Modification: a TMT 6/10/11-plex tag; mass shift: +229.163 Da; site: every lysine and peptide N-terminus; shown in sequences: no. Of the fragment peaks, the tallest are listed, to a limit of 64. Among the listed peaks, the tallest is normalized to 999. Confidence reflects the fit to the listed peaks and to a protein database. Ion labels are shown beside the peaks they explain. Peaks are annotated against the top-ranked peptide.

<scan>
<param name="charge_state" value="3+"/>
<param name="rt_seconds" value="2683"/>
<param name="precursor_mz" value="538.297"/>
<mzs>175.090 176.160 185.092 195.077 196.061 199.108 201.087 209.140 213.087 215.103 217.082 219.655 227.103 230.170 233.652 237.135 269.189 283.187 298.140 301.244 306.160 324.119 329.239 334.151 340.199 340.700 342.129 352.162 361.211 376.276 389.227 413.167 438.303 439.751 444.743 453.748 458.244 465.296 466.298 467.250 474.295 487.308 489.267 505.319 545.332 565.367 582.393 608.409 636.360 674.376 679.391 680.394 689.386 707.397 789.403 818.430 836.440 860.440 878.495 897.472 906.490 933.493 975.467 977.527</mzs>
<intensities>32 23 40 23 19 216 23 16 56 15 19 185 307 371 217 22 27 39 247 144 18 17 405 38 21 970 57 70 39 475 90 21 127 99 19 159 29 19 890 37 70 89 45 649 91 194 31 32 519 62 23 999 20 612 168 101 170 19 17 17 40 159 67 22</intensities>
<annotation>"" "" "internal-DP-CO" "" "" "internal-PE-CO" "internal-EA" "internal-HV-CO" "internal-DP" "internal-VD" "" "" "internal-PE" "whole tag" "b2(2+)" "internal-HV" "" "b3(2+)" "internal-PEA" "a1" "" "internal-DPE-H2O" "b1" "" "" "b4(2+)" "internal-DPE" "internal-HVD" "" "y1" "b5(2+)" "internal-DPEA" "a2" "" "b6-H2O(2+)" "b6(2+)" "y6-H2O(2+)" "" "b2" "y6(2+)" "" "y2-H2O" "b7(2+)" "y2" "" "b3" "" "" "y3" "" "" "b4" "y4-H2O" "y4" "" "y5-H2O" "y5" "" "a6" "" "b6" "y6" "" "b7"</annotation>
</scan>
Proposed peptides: {"VHVDPEAMEK": "secure, 99%"}
Mods: only the fixed ones | Theoretical neutral mass: 1611.8696 Da | Cleavages seen: 9 of 9 | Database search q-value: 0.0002 | Protein match: Vesicle-fusing ATPase 2 (Nsf2, P54351)

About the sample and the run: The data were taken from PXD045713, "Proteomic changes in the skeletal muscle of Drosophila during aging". Source species: Drosophila melanogaster. The study asks how the skeletal muscle proteome of Drosophila changes with age, as part of work on the ubiquitin-conjugating enzyme UBE2D/eff in proteostasis. Thoraces from young (1-week) and old (8-week) male w1118 flies (5 biological replicates each) were TMT-labelled, pooled and fractionated, so every run holds all samples. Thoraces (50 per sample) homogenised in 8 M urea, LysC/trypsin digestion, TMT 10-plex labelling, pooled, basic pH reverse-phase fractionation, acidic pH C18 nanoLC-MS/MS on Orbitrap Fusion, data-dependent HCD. For digestion, trypsin was used. The fragmentation method was HCD, and the measurements were made on Orbitrap Fusion.